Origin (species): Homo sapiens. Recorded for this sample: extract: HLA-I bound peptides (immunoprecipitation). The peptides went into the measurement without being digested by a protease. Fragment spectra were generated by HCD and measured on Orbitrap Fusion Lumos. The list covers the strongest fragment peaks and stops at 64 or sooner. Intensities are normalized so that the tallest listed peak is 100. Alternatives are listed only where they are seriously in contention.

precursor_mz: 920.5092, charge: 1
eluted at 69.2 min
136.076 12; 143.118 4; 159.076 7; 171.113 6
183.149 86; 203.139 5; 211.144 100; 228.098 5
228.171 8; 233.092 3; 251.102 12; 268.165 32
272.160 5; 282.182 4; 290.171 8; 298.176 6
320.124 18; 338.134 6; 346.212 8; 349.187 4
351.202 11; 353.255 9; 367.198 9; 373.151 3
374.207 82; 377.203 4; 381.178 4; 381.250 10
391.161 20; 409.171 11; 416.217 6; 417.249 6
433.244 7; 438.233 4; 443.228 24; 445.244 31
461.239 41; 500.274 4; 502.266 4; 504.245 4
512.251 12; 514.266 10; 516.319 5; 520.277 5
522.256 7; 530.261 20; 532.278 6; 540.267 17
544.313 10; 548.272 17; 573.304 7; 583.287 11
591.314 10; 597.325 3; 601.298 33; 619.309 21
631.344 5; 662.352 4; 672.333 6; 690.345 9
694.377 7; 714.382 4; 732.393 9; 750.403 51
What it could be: {"AVPIYSSAL": 0.99}
Elemental formula: C43H69N9O13
Calculated monoisotopic mass: 919.5015 Da
Precursor error: +0.5 ppm
Share of listed intensity explained: 22%
Source protein: Ras-responsive element-binding protein 1 (RREB1, Q92766)
Residues: 1015-1023
Neutral mass: 919.502 Da
Stretches of unproven order: A1-V2, A8-L9
Marked peaks: {"y2": 203.139, "y3": 290.171, "y4": 377.203, "y5": 540.267, "y7": 750.403, "b2": 171.113, "b3": 268.165, "b4": 381.250, "b5": 544.313, "b6": 631.344, "y3-H2O": 272.160, "y5-H2O": 522.256, "y7-H2O": 732.393, "a2": 143.118, "a4": 353.255, "a5": 516.319, "Imm-Y": 136.076}